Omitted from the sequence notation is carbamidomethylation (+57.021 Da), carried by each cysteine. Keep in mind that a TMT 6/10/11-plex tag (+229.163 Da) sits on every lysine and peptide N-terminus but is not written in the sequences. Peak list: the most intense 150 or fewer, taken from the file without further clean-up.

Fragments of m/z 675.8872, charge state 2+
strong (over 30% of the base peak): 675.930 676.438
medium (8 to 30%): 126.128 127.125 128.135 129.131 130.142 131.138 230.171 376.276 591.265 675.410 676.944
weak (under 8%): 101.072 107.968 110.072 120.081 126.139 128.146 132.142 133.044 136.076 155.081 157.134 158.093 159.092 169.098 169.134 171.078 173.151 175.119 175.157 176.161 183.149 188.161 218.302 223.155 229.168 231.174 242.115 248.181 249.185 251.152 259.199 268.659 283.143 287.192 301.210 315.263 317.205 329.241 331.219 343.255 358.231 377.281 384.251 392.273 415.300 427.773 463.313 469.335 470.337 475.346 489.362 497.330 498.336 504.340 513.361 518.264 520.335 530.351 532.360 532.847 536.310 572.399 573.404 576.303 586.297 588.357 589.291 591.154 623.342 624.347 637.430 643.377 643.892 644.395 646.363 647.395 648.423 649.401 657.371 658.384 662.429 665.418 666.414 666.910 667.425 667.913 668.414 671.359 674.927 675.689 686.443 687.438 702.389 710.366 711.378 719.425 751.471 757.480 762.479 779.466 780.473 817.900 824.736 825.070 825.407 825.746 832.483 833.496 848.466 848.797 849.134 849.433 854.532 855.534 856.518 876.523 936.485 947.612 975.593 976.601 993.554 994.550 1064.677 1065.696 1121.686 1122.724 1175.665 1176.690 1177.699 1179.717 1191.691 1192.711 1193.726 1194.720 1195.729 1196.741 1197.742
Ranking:
1) QCALCLK - 0.90
Chemical formula: C52[13C]8H105N13[15N]2O15S2
Matched intensity: 26%
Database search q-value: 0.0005
Order taken from the database: none
Peak assignments:
101.072 imm Q
126.128 reporter
127.125 reporter
128.135 reporter
129.131 reporter
130.142 reporter
131.138 reporter
132.142 reporter isotope
133.044 imm C(cam)
230.171 whole tag
231.174 whole tag isotope
358.231 b1
376.276 y1
377.281 y1 isotope
489.362 y2
518.264 b2
589.291 b3
649.401 y3
702.389 b4
762.479 y4
993.554 y6
994.550 y6 isotope

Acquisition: Organism: Rattus norvegicus. Recorded for this sample: material: adenohypophysis; multiplexed conditions: negative control and GnRH (gonadorelin) treated. The proteins underwent trypsin digestion. Spectra were acquired by HCD fragmentation; the instrument was Q Exactive HF.